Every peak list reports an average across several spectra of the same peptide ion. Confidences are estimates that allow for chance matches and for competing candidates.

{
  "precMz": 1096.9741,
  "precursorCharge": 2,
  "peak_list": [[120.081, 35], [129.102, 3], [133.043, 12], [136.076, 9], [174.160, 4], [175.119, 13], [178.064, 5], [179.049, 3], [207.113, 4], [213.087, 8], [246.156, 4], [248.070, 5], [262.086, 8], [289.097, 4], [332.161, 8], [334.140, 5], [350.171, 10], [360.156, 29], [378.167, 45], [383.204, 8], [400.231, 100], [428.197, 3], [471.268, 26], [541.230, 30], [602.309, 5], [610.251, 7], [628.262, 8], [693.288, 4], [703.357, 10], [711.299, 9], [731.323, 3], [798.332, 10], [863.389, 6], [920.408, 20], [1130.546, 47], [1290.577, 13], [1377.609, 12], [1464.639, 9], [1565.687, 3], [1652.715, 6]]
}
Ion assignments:
120.08 → imm F
133.04 → imm C(cam)
136.08 → imm Y
175.12 → y1
213.09 → b2-H2O
246.16 → y2
248.07 → internal SC(cam)
262.09 → internal C(cam)T
350.17 → a3
360.16 → b3-H2O
378.17 → b3
383.20 → y4-NH3
400.23 → y4
428.20 → internal C(cam)PLG
471.27 → y5
541.23 → b4
602.31 → y6
610.25 → b5-H2O
628.26 → b5
703.36 → y7
711.30 → b6-H2O
798.33 → b7-H2O
863.39 → y8
920.41 → y9
1130.55 → y11
1290.58 → y12
1377.61 → y13
1464.64 → y14
1565.69 → y15
1652.72 → y16
Peptide call: (ac)-TSFYSTSSC(cam)PLGC(cam)TMAPGAR
Probability: 99%
Other possibilities: none
PTMs: acetylation on the N-terminus, carbamidomethylation on C9 and carbamidomethylation on C13; Molecular formula: C91H141N25O32S3; Theoretical neutral mass: 2191.9337 Da; Matched intensity: 92%; Source protein: Keratin, type I cuticular Ha7 (KRT37, O76014); Residues: 2-21; Species: Homo sapiens; Stretches of unproven order: T1-F3, P10-L11, P17-G18

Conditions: This sample is of Homo sapiens origin. Ions fragmented via HCD.